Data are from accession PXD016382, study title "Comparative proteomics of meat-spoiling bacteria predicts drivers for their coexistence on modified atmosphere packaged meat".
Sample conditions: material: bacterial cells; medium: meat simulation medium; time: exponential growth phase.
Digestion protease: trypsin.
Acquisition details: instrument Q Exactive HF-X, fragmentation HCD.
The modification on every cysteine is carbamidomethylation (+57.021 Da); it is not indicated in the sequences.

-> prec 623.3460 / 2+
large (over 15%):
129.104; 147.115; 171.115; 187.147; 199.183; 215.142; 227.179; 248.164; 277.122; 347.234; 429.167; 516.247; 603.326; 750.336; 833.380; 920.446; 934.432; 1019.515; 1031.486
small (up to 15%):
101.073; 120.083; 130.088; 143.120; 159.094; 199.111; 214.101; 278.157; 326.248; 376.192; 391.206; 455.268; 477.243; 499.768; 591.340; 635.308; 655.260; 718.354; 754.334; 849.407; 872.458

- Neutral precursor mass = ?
  1244.677 Da, which is the difference m/z − 1.00728 multiplied by 2.

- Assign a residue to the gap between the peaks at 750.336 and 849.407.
  Gap: 99.071 | Match: valine (V) | Residue mass: 99.068

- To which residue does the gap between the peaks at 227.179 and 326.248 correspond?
  gap=99.069; residue=valine (V); residue mass=99.068

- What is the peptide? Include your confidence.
  1. ILVAVDGSEQSK (confidence 99%)

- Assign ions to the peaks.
  imm Q at 101.073 | y1-H2O+ at 129.104 | y1-NH3+ at 130.088 | y1+ at 147.115 | a2+ at 199.183 | b2+ at 227.179 | b3+ at 326.248 | y6+ at 635.308 | y7+ at 750.336 | y8+ at 849.407 | y9+ at 920.446 | y10+ at 1019.515